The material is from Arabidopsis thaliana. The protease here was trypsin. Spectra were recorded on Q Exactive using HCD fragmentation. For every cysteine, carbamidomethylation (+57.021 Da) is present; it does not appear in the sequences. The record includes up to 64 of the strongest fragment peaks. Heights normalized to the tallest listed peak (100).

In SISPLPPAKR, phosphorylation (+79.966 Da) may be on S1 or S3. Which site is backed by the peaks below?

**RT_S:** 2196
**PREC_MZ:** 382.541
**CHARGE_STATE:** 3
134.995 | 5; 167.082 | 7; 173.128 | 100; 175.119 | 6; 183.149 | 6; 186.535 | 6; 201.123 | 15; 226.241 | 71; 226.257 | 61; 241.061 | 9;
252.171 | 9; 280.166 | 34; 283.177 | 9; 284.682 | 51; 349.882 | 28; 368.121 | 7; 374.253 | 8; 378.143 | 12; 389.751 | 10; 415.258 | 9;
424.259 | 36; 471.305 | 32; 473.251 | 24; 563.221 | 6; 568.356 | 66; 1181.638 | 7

Supporting ion data: b2 at 201.123 and y8^2 at 473.251. Fit: S3, not S1. The modification is assigned to S3: SIS[Phospho]PLPPAKR.

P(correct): 0.99
Fragment ions:
m/z 173.13: a2
m/z 175.12: y1
m/z 201.12: b2
m/z 284.68: y5^2
m/z 349.88: prec-98^3
m/z 368.12: b3
m/z 374.25: y3
m/z 378.14: IS[Phospho]P internal
m/z 389.75: y7^2
m/z 424.26: y8-98^2
m/z 471.31: y4
m/z 473.25: y8^2
m/z 568.36: y5